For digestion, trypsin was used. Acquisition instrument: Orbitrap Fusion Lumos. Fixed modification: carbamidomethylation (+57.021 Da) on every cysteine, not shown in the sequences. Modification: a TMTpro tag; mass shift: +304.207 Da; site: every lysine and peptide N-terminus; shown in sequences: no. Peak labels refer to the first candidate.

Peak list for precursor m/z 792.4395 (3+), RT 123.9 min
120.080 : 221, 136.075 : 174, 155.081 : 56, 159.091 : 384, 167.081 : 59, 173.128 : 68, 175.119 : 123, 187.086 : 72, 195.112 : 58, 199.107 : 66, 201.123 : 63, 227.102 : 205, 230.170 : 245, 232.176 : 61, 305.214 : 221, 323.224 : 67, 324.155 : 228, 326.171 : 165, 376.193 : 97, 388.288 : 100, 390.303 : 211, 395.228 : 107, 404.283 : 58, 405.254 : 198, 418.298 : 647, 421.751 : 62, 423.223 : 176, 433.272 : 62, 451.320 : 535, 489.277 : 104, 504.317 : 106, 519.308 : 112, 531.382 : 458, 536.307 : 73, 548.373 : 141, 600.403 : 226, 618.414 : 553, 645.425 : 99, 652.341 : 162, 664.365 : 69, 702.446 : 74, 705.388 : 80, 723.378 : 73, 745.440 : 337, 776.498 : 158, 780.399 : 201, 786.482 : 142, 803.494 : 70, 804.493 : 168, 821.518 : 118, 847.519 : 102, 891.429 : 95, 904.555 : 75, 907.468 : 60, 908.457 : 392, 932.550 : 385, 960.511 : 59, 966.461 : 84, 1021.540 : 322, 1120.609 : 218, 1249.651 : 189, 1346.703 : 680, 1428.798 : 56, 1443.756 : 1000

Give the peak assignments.
136.075 Y immonium | 159.091 W immonium | 173.128 internal-IS-CO | 175.119 y1 | 195.112 internal-PP | 199.107 internal-PE-CO | 201.123 internal-IS | 227.102 internal-PE | 305.214 whole tag | 324.155 internal-PPE | 326.171 internal-PEV | 376.193 y4 | 390.303 a1 | 418.298 b1 | 423.223 internal-PPEV | 489.277 y5 | 531.382 b2 | 536.307 internal-PPEVI | 600.403 b3-H2O | 618.414 b3 | 652.341 y6 | 664.365 internal-PPEVIQ | 776.498 a4 | 780.399 y7 | 786.482 b4-H2O | 804.493 b4 | 891.429 y8-NH3 | 904.555 a5 | 908.457 y8 | 932.550 b5 | 1021.540 y9 | 1120.609 y10 | 1249.651 y11 | 1346.703 y12 | 1443.756 y13

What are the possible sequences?
IISWQPPEVIQQYLSGGR
ID confidence: near certain

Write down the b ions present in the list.
b1, b2, b3, b4 and b5.

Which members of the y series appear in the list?
y1, y4, y5, y6, y7, y8, y9, y10, y11, y12 and y13.

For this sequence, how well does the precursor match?
The error is -0.1 ppm relative to the theoretical m/z of 792.4396.

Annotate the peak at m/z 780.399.
That's y7 at m/z 780.399, in other words the last 7 residues (QYLSGGR), charge 1+.